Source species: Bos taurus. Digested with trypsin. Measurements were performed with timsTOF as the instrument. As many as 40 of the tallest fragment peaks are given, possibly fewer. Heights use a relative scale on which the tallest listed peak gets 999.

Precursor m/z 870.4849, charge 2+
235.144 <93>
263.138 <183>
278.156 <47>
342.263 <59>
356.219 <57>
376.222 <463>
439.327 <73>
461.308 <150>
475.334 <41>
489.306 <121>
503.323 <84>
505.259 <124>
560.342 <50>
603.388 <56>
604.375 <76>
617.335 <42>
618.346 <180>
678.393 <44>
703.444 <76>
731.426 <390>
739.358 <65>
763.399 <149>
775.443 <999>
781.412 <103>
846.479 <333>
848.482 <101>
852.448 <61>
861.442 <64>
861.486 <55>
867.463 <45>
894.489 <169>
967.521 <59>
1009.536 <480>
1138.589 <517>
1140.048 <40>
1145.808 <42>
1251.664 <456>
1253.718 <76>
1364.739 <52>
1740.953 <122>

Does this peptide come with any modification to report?
The answer is no.

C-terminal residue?
Residue: arginine (R).

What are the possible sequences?
  VYLILEYAPLGAVYR 0.99

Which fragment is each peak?
y6 (678.393), y7 (775.443), y8 (846.479), y9 (1009.536), y10 (1138.589), y11 (1251.664), y12 (1364.739), b2 (263.138), b3 (376.222), b4 (489.306), b6 (731.426), b7 (894.489), y11-H2O²⁺ (617.335), a2 (235.144), a4 (461.308), prec-H2O²⁺ (861.486), internal ILE (356.219), internal YLIL (503.323)

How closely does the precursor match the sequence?
Taking 870.4902 as the calculated m/z, the error equals -6.1 ppm.

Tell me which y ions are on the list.
y6, y7, y8, y9, y10, y11 and y12.